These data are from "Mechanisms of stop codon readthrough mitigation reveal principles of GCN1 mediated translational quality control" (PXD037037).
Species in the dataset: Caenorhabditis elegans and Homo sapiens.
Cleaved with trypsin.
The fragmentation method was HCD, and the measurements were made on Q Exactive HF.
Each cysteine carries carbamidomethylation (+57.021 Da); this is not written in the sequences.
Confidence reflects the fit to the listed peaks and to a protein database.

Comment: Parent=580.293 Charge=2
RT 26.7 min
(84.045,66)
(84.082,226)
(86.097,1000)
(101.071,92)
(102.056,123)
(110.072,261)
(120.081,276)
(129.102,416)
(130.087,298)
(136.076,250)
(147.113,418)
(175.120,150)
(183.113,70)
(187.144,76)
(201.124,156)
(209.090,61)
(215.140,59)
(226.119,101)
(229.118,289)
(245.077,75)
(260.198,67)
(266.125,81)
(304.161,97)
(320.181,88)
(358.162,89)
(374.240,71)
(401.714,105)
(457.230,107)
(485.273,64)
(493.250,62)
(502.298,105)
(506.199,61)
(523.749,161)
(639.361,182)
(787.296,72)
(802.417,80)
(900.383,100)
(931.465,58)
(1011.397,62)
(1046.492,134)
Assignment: IDEYHQNIK, 99%
Modifications: none
Intensity explained: 83%
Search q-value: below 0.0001
Protein match: ABC-type glutathione-S-conjugate transporter (mrp-2, Q94137)
Position in protein: 264-272
Measured neutral mass: 1158.571 Da
Ion assignments: E-H2O immonium 84.045, K-NH3 immonium 84.082, L/I immonium 86.097, Q immonium 101.071, E immonium 102.056, H immonium 110.072, y1-H2O 129.102, y1-NH3 130.087, Y immonium 136.076, y1 147.113, a2 201.124, b2 229.118, int. DE 245.077, y2 260.198, int. HQ 266.125, y5++ 320.181, b3 358.162, y3 374.240, y6++ 401.714, y7-H2O++ 457.230, y4-NH3 485.273, int. HQNI 493.250, y4 502.298, y8++ 523.749, y5 639.361, y6 802.417, b7 900.383, y7 931.465, y8 1046.492